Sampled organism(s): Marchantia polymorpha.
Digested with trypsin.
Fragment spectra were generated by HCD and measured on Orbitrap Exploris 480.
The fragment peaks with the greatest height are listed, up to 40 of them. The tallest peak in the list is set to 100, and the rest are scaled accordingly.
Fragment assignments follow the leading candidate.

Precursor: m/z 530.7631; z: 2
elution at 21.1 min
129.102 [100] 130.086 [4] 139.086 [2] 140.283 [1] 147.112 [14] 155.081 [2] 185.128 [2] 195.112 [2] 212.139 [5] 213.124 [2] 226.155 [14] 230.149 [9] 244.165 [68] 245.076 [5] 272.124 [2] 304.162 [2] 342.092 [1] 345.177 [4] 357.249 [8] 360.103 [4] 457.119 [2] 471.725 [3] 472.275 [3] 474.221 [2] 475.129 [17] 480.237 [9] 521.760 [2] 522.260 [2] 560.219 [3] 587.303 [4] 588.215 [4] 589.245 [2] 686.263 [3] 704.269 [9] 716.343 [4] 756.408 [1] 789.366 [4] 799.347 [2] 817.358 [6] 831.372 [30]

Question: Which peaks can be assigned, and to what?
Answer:
147.112,y1
244.165,y2
357.249,y3
472.275,y4
587.303,y5
716.343,y6
831.372,y7
480.237,y8^2
230.149,b2
345.177,b3
474.221,b4
589.245,b5
704.269,b6
817.358,b7
129.102,y1-H2O
130.086,y1-NH3
226.155,y2-H2O
471.725,y8-NH3^2
212.139,b2-H2O
213.124,b2-NH3
686.263,b6-H2O
799.347,b7-H2O
789.366,a7
521.760,prec-H2O^2
245.076,internal DE
342.092,internal DED-H2O
360.103,internal DED
475.129,internal DEDD
522.260,prec-H2O^2 M+1

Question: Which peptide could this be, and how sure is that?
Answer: TKDEDDIPK
Estimated probability: 90%
Other candidates: none close